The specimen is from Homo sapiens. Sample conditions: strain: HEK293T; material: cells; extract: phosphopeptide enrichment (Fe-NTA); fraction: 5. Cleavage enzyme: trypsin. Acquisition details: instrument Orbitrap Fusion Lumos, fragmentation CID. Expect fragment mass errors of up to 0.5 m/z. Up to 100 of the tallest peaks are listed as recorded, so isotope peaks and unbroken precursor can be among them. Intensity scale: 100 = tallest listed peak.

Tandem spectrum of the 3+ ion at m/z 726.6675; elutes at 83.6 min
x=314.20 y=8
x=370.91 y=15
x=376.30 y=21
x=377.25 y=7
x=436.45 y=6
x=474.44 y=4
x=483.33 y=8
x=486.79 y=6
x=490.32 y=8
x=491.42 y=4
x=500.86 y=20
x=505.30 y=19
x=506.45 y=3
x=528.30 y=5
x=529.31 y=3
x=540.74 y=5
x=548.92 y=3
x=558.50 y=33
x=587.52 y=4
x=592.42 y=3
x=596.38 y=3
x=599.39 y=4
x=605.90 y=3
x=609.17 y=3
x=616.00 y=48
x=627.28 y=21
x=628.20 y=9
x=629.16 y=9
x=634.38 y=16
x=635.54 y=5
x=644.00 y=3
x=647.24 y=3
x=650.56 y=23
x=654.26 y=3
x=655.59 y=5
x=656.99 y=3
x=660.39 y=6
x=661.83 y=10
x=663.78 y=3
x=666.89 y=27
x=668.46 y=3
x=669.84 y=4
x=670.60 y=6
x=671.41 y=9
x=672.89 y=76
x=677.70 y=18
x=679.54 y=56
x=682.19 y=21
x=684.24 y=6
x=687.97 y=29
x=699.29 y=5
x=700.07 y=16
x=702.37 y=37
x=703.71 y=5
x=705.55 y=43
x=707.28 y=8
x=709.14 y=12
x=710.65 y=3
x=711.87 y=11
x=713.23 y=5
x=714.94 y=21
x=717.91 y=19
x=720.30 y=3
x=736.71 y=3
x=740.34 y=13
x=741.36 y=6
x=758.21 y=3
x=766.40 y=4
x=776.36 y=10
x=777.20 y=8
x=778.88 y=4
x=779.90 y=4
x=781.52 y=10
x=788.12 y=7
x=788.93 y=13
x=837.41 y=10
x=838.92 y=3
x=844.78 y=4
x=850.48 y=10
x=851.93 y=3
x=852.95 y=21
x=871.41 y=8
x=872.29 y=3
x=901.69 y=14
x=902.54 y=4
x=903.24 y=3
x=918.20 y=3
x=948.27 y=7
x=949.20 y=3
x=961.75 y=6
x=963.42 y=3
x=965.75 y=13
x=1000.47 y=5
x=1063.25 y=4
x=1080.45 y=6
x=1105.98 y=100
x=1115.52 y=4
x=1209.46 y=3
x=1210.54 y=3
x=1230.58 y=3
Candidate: [TMT6plex]-FLHIMEDDS[Phospho]M[Oxidation]EEK[TMT6plex] - secure, 99%
Modified residues: a TMT 6/10/11-plex tag on the N-terminus, phosphorylation on S9, oxidation on M10 and a TMT 6/10/11-plex tag on K13; Formula: C85[13C]8H147N18[15N]2O33PS2; Calculated monoisotopic mass: 2176.9828 Da; Mass error: -1.0 ppm; Explained intensity: 36%; Neutral mass: 2176.981 Da
Assigned peaks: 314.20 = b3(2+) | 370.91 = b4(2+) | 376.30 = y1 | 483.33 = y6-H3PO4(2+) | 490.32 = b2 | 500.86 = b6(2+) | 505.30 = y2 | 506.45 = y2 13C | 540.74 = y7-H3PO4(2+) | 558.50 = b7(2+) | 599.39 = a3 | 616.00 = b8(2+) | 627.28 = b3 | 628.20 = b3 13C | 634.38 = y3 | 635.54 = y3 13C | 650.56 = b9-H3PO4(2+) | 654.26 = y8(2+) | 699.29 = b9(2+) | 740.34 = b4 | 741.36 = b4 13C | 776.36 = y10(2+) | 781.52 = y4 | 837.41 = b11(2+) | 844.78 = y11(2+) | 850.48 = y5-H3PO4 | 852.95 = b12-H3PO4(2+) | 871.41 = b5 | 872.29 = b5 13C | 901.69 = y12(2+) or b12(2+) | 1000.47 = b6 | 1080.45 = y7-H3PO4 | 1115.52 = b7 | 1209.46 = y8-H3PO4 | 1210.54 = y8-H3PO4 13C | 1230.58 = b8